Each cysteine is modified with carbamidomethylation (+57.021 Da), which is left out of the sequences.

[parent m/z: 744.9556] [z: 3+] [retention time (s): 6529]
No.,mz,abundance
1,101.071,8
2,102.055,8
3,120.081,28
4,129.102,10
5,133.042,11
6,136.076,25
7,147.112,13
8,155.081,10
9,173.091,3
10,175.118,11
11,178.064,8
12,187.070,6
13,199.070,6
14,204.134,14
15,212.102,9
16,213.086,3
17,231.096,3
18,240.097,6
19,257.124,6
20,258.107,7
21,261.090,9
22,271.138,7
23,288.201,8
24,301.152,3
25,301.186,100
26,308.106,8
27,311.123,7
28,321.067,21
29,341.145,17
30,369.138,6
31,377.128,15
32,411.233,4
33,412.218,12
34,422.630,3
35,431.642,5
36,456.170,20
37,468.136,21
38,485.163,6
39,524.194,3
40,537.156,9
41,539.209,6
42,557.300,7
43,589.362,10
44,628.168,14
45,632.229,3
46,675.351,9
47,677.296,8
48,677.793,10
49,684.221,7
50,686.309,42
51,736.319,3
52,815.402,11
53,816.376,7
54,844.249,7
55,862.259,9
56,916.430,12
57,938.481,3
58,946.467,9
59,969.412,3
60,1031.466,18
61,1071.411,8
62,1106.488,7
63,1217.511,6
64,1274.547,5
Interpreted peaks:
147.112,y1 +K
204.134,y2 +G
301.186,y3 +P
557.300,y5 +QQ
815.402,y7 +EE
916.430,y8 +T
1031.466,y9 +D
1217.511,y11 +GE
1274.547,y12 +G
686.309,y13++ +P
321.067,b2 +CC
468.136,b3 +F
628.168,b4 +C
862.259,b6 +FS
129.102,y1-H2O
411.233,y4-H2O
412.218,y4-NH3
677.296,y13-H2O++
677.793,y13-NH3++
844.249,b6-H2O
133.042,a1
155.081,int. PG
187.070,int. GE
212.102,int. PGG
213.086,int. TE-H2O
231.096,int. TE
240.097,int. EQ-H2O
257.124,int. QQ
258.107,int. EQ
308.106,int. CF
341.145,int. PGGE
456.170,int. PGGED
101.071,immonium Q
102.055,immonium E
120.081,immonium F
Candidate peptides: {"CCFCFSPGGEDTEEQQPGK": "almost certain, 99%"}
Modified residues: only the fixed ones
Formula: C91H133N25O35S3
Calculated mass: 2231.8558 Da
Precursor error: -4.8 ppm
Bond coverage: 13 of 18
Observed mass: 2231.845 Da
Order taken from the database: F5-S6, G9-E10

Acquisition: Biological source: Homo sapiens. Conditions of this sample: material: colorectal tissue, microdissected cells (FFPE); clinical group: cancer. Proteins were proteolysed with trypsin. Precursors were fragmented using HCD.